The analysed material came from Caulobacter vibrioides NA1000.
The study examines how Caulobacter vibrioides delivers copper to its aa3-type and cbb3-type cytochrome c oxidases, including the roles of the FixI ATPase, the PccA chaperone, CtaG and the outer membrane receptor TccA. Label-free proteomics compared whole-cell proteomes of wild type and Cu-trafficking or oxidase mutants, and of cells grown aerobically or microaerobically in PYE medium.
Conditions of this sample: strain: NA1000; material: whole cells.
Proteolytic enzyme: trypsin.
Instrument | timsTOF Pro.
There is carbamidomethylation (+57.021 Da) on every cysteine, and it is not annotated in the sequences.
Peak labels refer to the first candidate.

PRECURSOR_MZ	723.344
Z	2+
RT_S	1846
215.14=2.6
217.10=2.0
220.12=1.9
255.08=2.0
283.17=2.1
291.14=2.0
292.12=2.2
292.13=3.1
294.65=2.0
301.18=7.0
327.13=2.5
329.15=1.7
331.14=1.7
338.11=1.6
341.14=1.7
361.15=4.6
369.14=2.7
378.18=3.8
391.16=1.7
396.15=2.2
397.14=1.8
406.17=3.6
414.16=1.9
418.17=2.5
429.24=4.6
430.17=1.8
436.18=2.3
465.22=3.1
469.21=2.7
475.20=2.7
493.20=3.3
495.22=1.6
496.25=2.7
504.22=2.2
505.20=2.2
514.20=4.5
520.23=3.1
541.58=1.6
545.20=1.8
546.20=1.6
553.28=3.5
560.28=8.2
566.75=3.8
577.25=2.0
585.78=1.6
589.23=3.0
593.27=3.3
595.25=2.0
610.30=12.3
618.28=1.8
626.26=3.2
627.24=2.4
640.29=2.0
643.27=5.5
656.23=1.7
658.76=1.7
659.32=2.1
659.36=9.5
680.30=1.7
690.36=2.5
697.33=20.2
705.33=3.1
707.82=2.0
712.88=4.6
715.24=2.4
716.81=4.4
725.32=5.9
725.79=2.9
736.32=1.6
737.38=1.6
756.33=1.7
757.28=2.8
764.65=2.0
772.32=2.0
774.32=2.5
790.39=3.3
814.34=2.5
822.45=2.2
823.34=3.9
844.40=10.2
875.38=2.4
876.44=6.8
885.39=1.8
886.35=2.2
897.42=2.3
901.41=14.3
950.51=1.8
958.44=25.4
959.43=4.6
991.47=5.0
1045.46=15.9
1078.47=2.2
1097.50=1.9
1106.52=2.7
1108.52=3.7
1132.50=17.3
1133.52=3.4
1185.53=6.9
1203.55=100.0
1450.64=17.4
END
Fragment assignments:
- y3 +PGK, 301.18
- y5 +GA, 429.24
- y6 +M, 560.28
- y7 +V, 659.36
- y8 +M, 790.39
- y10 +NS, 991.47
- y11 +D, 1106.52
- y12 +P, 1203.55
- y3-H2O, 283.17
- y12-H2O, 1185.53
- y12-H2O++, 593.27
- a2, 215.14
- internal-PDN, 327.13
- internal-PDNS, 414.16
- internal-PDNSM, 545.20
Shortlist:
1. EIPDNSMVMGAPGK (almost certain, 99%)
Chemical formula: C60H100N16O21S2; Theoretical neutral mass: 1444.6690 Da; Explained intensity: 33%; Protein match: Gamma carbonic anhydrase family protein (CCNA_02726, A0A0H3CCX8); Protein positions: 128-141; Precursor neutral mass: 1444.673 Da; Stretches of unproven order: E1-I2, N5-S6, G10-A11, P12-K14